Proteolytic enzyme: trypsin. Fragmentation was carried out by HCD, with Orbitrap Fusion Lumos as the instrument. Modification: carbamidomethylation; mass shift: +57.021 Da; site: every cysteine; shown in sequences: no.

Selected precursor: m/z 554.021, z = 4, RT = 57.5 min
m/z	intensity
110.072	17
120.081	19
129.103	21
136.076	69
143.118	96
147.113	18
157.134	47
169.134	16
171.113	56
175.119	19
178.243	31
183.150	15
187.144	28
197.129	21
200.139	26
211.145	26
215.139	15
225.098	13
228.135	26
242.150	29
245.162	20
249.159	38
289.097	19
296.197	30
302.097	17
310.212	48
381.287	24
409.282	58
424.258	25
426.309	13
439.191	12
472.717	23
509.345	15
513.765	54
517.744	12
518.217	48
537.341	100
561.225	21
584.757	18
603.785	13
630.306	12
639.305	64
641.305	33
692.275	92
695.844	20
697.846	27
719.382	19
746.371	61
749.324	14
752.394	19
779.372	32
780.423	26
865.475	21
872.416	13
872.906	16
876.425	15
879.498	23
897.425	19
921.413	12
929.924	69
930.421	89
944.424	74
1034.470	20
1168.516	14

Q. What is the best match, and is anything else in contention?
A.
1) VAAIDGEYLISHPGHYEGER 0.99

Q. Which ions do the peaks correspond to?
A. {"a2": 143.118, "y16²⁺ 13C": 930.421, "y8": 944.424, "y16²⁺": 929.924, "Imm-Y": 136.076, "b2": 171.113, "y11²⁺": 641.305, "y13²⁺": 779.372, "b3": 242.150, "y12²⁺": 697.846, "y8²⁺": 472.717, "y1": 175.119, "y10²⁺": 584.757, "internal DGE": 302.097, "Imm-H": 110.072, "y10": 1168.516, "y15²⁺": 872.416, "y16-NH3²⁺": 921.413}

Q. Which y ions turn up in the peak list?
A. y1, y8, y10, y11, y12, y13, y15 and y16.

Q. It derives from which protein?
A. Probable endonuclease 4 (nfo, Q2RJF1), residues 95 to 114.

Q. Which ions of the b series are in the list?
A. b2 and b3.